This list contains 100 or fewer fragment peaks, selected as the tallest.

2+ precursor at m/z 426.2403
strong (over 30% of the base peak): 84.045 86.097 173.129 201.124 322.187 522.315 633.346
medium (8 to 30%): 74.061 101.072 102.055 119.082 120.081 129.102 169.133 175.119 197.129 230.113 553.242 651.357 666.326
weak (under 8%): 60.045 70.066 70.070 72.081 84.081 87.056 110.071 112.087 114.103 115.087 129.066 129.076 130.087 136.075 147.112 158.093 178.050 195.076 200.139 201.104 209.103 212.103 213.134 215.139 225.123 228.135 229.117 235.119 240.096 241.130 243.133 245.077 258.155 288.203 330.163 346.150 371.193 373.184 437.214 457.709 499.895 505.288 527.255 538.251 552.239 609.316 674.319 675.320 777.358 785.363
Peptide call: SLEPHLR
Confidence: 70%
Neutral mass: 850.466 Da
Annotation: 60.05 [a1]; 70.07 [imm. P]; 84.05 [imm. E-H2O]; 86.10 [imm. L/I]; 102.06 [imm. E]; 110.07 [imm. H]; 112.09 [imm. R-NH3]; 158.09 [y1-NH3]; 173.13 [a2]; 175.12 [y1]; 201.12 [b2]; 215.14 [int(LE-CO)]; 225.12 [int(LE-H2O)]; 235.12 [int(PH)]; 243.13 [int(LE)]; 288.20 [y2]; 330.16 [b3]; 505.29 [y4-NH3]; 522.32 [y4]; 633.35 [y5-H2O]; 651.36 [y5]

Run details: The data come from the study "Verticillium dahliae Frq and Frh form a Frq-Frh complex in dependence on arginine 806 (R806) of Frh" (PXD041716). Sample species: Verticillium dahliae JR2. Sample details: strain: JR2; material: mycelium; medium: simulated xylem medium; time: 2 days; extract: GFP pull-down eluate. Protease used: trypsin. The mass spectrometer was Q Exactive HF. The peak lists were processed by MaxQuant, which moves fragments of known charge to their 1+ m/z.